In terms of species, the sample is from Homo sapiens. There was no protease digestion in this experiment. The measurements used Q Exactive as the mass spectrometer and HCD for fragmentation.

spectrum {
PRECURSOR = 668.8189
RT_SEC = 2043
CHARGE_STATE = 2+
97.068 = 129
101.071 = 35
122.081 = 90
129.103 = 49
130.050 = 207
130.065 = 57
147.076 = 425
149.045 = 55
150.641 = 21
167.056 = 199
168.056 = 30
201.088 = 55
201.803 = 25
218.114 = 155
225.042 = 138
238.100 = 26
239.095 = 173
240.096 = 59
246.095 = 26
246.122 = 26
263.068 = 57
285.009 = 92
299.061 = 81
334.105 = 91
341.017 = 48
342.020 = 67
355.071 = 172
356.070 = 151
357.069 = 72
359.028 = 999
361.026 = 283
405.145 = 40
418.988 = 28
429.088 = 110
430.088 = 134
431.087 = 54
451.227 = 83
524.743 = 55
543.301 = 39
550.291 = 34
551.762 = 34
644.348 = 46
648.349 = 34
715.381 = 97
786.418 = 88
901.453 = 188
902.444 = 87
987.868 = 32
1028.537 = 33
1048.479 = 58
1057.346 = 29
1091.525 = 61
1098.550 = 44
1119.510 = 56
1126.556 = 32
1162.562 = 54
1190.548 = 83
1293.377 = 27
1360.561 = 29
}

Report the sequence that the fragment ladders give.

Precursor neutral mass is 1335.623 Da (m/z 668.8189, charge state 2+).

b ladder, read from the N-terminal end, beginning with a proton (1.007):
b ion 543.301: +542.294 = a gap of unknown composition
b ion 644.348: +101.047 = T
b ion 715.381: +71.033 = A
b ion 786.418: +71.037 = A
b ion 901.453: +115.035 = D
b ion 1048.479: +147.026 = M(+15.99)
b ion 1119.510: +71.031 = A
b ion 1190.548: +71.038 = A
What remains between the final b ion and the whole peptide (MH+, less water)? 128.07 = Q

From these steps alone: (542.294 Da)TAADM[Oxidation]AAQ.

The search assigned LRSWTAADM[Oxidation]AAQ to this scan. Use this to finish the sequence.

LRSW accounts for the 542.294 gap (calc. 542.297).
Calculated mass 1335.624 Da; observed 1335.623 Da.

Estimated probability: 99%
Peak labels:
mz,ion
147.08,y_1
218.11,y_2
543.30,b_4
644.35,b_5
715.38,b_6
786.42,b_7
901.45,b_8
451.23,b_8++
1048.48,b_9
524.74,b_9++
1119.51,b_10
1190.55,b_11
130.05,y_1-NH3
201.09,y_2-NH3
1126.56,b_11-CH4SO
1091.53,a_10
1162.56,a_11
334.11,int. ADM[Oxidation]
101.07,immonium Q